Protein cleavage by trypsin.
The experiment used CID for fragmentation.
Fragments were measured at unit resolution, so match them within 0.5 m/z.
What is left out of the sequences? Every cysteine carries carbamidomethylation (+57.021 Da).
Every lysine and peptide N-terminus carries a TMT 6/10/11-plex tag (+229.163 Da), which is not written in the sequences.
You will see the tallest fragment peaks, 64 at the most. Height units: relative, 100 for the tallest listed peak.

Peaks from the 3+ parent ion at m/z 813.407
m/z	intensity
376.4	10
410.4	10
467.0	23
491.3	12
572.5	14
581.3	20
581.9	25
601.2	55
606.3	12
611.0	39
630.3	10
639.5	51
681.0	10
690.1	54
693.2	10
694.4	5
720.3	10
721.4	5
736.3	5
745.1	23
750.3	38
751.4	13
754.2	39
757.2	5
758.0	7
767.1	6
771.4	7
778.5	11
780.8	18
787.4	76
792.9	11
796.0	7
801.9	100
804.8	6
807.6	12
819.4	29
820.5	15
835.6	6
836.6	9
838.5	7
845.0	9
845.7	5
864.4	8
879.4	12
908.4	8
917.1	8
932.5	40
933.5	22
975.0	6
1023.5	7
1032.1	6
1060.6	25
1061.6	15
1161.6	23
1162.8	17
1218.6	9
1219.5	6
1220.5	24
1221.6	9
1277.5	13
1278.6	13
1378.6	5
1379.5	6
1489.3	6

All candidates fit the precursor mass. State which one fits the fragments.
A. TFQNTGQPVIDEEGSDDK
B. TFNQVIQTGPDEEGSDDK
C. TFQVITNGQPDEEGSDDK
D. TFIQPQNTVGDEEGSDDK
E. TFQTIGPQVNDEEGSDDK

Choose B, TFNQVIQTGPDEEGSDDK.

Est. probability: 99%
Peak assignments:
376.4 → y1
491.3 → y2
606.3 → y3
693.2 → y4
750.3 → y5
879.4 → y6
1220.5 → y9
611.0 → y9++
1277.5 → y10
639.5 → y10++
1378.6 → y11
690.1 → y11++
754.2 → y12++
720.3 → b4
819.4 → b5
932.5 → b6
1060.6 → b7
1161.6 → b8
581.3 → b8++
1218.6 → b9
780.8 → b12++
845.0 → b13++
917.1 → b15++
1032.1 → b17++
630.3 → y10-H2O++
771.4 → b12-H2O++
864.4 → b14-H2O++
807.6 → prec-H2O+++
694.4 → y4 13C
721.4 → b4 13C
751.4 → y5 13C
820.5 → b5 13C
933.5 → b6 13C
1061.6 → b7 13C
1162.8 → b8 13C
1219.5 → b9 13C
1221.6 → y9 13C
1278.6 → y10 13C